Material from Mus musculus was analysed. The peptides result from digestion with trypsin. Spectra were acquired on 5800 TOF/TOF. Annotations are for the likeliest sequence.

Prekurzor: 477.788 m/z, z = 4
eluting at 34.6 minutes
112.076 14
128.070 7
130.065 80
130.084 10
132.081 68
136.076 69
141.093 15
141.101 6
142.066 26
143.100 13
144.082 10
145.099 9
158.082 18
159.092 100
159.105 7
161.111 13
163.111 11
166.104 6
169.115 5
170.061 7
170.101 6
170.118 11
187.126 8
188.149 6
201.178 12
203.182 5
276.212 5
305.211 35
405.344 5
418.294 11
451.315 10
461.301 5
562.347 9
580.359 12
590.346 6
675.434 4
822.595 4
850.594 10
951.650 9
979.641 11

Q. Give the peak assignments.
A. 451.32 (y1); 580.36 (y2); 418.29 (b1); 850.59 (b2); 979.64 (b3); 562.35 (y2-H2O); 822.60 (a2); 951.65 (a3); 136.08 (Imm-Y); 159.09 (Imm-W); 305.21 (cleaved tag)

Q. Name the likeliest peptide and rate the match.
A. {"(itraq8)-IK(itraq8)EWYEK(itraq8)": "98%"}

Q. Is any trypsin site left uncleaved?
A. Missed cleavages: 1; C-terminal to K2.